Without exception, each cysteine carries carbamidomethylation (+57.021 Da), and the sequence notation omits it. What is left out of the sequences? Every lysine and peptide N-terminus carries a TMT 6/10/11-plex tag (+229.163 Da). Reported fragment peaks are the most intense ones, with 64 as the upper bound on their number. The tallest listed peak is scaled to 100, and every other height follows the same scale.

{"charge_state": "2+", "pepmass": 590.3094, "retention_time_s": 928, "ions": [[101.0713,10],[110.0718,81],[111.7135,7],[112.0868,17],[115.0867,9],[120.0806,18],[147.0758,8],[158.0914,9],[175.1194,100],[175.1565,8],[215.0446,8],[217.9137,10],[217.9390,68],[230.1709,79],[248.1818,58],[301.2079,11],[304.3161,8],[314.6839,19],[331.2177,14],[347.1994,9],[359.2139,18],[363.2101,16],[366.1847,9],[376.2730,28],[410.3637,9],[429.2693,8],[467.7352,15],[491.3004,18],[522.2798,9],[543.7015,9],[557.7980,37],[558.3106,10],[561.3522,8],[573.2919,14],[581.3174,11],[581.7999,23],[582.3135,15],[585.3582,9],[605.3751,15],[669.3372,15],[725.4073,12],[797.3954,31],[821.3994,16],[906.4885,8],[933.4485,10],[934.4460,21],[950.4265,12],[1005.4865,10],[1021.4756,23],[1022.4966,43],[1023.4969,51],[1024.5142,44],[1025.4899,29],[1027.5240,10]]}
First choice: EYFQHAR (prob. 0.98)
PTMs: only the fixed ones; Molecular formula: C51[13C]4H79N14[15N]O14; Calculated mass: 1178.6035 Da; Source protein: Phytanoyl-CoA hydroxylase-interacting protein (Phyhip, Q568Z9); Species: Rattus norvegicus; Neutral mass: 1178.604 Da; Residues the ladder does not order: none
Fragment annotation: immonium Q = 101.0713, immonium H = 110.0718, immonium R-NH3 = 112.0868, immonium F = 120.0806, y1-NH3 = 158.0914, y1 = 175.1194, whole tag = 230.1709, a1 = 331.2177, b1 = 359.2139, y3-NH3 = 366.1847, b5 2+ = 467.7352, b2 = 522.2798, prec-NH3 2+ = 581.7999, b3 = 669.3372, b4 = 797.3954, y6 = 821.3994, b5 = 934.4460, b6 = 1005.4865

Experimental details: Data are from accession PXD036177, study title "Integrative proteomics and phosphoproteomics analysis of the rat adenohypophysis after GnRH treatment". Organism(s): Rattus norvegicus. Experimental condition: material: adenohypophysis; multiplexed conditions: negative control and GnRH (gonadorelin) treated. Proteins were subjected to digestion with trypsin. Fragmentation: HCD; instrument: Q Exactive HF.